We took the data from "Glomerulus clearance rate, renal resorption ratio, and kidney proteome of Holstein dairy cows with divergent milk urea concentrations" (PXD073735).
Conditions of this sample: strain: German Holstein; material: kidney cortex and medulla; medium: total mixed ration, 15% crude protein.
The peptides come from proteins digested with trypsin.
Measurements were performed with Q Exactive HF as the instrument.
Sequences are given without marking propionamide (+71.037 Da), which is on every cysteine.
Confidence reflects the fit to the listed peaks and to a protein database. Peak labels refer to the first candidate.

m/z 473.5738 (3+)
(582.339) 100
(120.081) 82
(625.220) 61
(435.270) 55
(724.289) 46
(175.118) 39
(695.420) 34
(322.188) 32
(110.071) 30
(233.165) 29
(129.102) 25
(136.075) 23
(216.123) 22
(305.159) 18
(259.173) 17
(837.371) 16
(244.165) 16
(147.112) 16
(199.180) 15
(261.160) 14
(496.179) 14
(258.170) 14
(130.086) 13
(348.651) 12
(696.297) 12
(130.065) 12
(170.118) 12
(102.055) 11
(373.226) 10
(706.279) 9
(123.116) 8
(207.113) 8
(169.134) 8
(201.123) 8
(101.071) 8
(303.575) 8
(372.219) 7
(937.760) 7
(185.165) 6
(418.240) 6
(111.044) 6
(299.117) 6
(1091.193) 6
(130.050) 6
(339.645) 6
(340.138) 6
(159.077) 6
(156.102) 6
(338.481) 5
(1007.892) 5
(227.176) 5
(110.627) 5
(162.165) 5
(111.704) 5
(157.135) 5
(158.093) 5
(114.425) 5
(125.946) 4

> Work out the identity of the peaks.
175.118 -> y1 +R, 322.188 -> y2 +F, 435.270 -> y3 +L, 582.339 -> y4 +F, 695.420 -> y5 +L, 496.179 -> b5, 625.220 -> b6 +E, 724.289 -> b7 +V, 837.371 -> b8 +L, 158.093 -> y1-NH3, 305.159 -> y2-NH3, 418.240 -> y3-NH3, 706.279 -> b7-H2O, 159.077 -> a2, 696.297 -> a7, 233.165 -> int LF-CO, 261.160 -> int LF, 102.055 -> Imm-E, 110.071 -> Imm-H, 120.081 -> Imm-F

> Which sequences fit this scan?
ADHGDEVLFLFR (0.99)

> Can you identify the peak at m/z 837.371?
Identity of m/z 837.371: b8 - the first 8 residues (ADHGDEVL), charge 1+.